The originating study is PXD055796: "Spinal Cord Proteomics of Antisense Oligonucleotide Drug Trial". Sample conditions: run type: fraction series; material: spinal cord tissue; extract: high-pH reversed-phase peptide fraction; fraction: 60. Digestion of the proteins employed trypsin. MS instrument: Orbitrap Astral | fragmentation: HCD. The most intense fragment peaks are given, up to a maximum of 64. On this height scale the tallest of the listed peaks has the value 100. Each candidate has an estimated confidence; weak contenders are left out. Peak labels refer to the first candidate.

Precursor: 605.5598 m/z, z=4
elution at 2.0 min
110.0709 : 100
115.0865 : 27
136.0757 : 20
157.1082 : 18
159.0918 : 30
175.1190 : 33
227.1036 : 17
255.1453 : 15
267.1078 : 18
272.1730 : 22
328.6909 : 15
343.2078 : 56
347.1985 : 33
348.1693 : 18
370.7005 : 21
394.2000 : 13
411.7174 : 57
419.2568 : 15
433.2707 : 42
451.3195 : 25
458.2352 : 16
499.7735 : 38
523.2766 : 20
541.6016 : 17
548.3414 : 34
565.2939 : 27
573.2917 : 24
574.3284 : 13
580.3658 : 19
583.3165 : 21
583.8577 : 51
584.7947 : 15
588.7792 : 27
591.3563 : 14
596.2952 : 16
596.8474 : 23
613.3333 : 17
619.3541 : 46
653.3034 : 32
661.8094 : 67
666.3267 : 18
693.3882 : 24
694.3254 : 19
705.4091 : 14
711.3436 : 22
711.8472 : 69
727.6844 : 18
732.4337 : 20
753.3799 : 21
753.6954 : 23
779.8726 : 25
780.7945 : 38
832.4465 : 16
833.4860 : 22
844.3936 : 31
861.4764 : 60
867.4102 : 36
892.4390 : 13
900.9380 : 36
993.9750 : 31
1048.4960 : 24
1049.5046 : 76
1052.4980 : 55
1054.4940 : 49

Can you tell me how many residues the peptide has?
16 residues long.

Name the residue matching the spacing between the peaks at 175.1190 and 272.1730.
A difference of 97.0540 is observed; it matches proline (P), residue mass 97.0528.

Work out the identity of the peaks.
- imm H, 110.0709
- y1-H2O, 157.1082
- imm W, 159.0918
- y1, 175.1190
- y2-NH3, 255.1453
- internal EH, 267.1078
- y2, 272.1730
- y5²⁺, 347.1985
- y6²⁺, 411.7174
- b1, 433.2707
- b5²⁺, 499.7735
- y9-H2O²⁺, 588.7792
- a2, 591.3563
- b7²⁺, 613.3333
- b2, 619.3541
- y10-NH3²⁺, 653.3034
- y10²⁺, 661.8094
- y5, 693.3882
- y11²⁺, 711.3436
- b3, 732.4337
- y12²⁺, 779.8726
- a4, 833.4860
- y13²⁺, 844.3936
- b4, 861.4764
- y14²⁺, 900.9380
- y15²⁺, 993.9750
- y8-H2O, 1048.4960

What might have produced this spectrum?
[TMTpro]-QWLEHVQQEDEHQRPR - confident